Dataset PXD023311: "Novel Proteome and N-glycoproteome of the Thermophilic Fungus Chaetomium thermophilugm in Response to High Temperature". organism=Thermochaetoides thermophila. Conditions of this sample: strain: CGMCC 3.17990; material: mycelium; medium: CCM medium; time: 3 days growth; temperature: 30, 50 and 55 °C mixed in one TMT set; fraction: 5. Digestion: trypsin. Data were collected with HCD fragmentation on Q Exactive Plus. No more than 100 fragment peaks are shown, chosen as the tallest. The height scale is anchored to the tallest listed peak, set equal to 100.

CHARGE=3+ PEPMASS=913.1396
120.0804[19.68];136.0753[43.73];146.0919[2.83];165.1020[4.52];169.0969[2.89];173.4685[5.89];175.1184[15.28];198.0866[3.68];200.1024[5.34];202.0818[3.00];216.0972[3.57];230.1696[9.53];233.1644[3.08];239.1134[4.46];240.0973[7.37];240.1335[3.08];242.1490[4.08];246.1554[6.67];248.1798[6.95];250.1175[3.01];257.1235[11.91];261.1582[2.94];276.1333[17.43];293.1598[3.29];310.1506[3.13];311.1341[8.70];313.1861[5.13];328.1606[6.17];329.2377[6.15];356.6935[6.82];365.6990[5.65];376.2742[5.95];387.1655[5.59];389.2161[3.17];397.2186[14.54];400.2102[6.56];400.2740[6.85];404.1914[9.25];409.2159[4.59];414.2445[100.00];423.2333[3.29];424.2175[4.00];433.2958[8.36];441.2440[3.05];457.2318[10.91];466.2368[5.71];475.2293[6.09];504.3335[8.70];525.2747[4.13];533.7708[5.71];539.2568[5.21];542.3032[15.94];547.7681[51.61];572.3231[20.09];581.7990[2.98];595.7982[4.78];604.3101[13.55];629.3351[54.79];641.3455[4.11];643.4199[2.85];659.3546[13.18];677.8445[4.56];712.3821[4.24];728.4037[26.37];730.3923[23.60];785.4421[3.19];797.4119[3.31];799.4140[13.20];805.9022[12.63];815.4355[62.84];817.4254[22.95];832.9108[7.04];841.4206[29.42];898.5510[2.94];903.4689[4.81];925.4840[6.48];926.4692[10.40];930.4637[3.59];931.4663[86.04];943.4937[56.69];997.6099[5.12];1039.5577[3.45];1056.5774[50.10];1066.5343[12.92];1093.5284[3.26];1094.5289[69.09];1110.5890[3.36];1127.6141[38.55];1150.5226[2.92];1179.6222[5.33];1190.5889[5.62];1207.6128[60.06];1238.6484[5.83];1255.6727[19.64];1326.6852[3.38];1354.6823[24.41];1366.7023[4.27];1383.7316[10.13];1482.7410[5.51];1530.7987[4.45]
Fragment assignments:
175.1184 y1
246.1554 y2
414.2445 y4
542.3032 y5
629.3351 y6
728.4037 y7
815.4355 y8
943.4937 y9
1056.5774 y10
1127.6141 y11
1255.6727 y12
1383.7316 y13
1530.7987 y14
329.2377 b1
400.2740 b2
572.3231 b4
659.3546 b5
730.3923 b6
817.4254 b7
931.4663 b8
1094.5289 b9
1207.6128 b10
1354.6823 b11
1482.7410 b12
397.2186 y4-NH3
525.2747 y5-NH3
925.4840 y9-H2O
926.4692 y9-NH3
1039.5577 y10-NH3
1110.5890 y11-NH3
1238.6484 y12-NH3
1366.7023 y13-NH3
641.3455 b5-H2O
712.3821 b6-H2O
799.4140 b7-H2O
1190.5889 b10-NH3
903.4689 a8
1066.5343 a9
1179.6222 a10
1326.6852 a11
169.0969 internal PA
198.0866 internal QS-H2O
200.1024 internal QA
202.0818 internal SN
216.0972 internal QS
233.1644 internal LF-CO
240.1335 internal PAA
242.1490 internal LQ
257.1235 internal QQ
261.1582 internal LF
276.1333 internal FQ
313.1861 internal QAL
328.1606 internal QQA
389.2161 internal LFQ
404.1914 internal FQQ
441.2440 internal QQAL
475.2293 internal FQQA
120.0804 imm(F)
136.0753 imm(Y)
230.1696 intact tag
Candidate: (+229.16)-VAGDSASNYLFQQALQSVSQPAAR
ID confidence: 99%
PTMs: a TMT 6/10/11-plex tag on the N-terminus
Theoretical neutral mass: 2736.4034 Da
Precursor neutral mass: 2736.397 Da
Residues the ladder does not order: G3-D4, P21-A22